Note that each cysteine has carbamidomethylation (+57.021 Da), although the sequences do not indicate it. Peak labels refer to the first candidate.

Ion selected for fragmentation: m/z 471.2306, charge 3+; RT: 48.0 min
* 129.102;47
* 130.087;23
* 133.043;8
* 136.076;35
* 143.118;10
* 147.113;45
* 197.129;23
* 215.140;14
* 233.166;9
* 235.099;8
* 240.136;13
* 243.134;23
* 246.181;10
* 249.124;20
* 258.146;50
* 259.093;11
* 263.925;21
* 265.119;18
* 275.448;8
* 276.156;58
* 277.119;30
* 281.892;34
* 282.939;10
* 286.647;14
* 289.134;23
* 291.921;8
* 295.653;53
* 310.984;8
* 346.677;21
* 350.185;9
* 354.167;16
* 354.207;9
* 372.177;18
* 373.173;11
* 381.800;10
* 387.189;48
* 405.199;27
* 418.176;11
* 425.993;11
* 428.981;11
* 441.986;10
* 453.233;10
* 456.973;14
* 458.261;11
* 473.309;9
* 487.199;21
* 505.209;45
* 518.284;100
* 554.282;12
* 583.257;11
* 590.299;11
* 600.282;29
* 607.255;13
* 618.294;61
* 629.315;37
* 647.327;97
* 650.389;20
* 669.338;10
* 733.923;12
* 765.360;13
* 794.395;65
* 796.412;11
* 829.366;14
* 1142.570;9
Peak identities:
- y1, 147.113
- y2, 276.156
- y3, 405.199
- y4, 518.284
- y5, 647.327
- y6, 794.395
- b2, 289.134
- b3, 418.176
- b4, 505.209
- b5, 618.294
- b6, 765.360
- y1-H2O, 129.102
- y1-NH3, 130.087
- y2-H2O, 258.146
- y3-H2O, 387.189
- y5-H2O, 629.315
- b4-H2O, 487.199
- b5-H2O, 600.282
- a1, 133.043
- a5, 590.299
- internal-EL-CO, 215.140
- internal-EL, 243.134
- internal-FE-CO, 249.124
- internal-EE, 259.093
- internal-FE, 277.119
- internal-ELE-H2O, 354.167
- internal-ELE, 372.177
- internal-KESL, 458.261
Hits: {"CKESLFELEEK": "99%"}
Mods: only the fixed ones | Elemental formula: C61H98N14O22S | Calculated monoisotopic mass: 1410.6701 Da | Share of listed intensity explained: 65% | Cleavages seen: 9 of 10 | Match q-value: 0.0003 | From protein: WD repeat-containing protein 65, putative (PBANKA_1035700, A0A509AL87) | Residues: 1034-1044 | Taxon: Plasmodium berghei

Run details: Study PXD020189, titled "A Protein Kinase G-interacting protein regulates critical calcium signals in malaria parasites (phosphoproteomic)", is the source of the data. The sample comes from Plasmodium berghei ANKA. The peptides come from proteins digested with trypsin. The spectra were recorded on Orbitrap Fusion Lumos.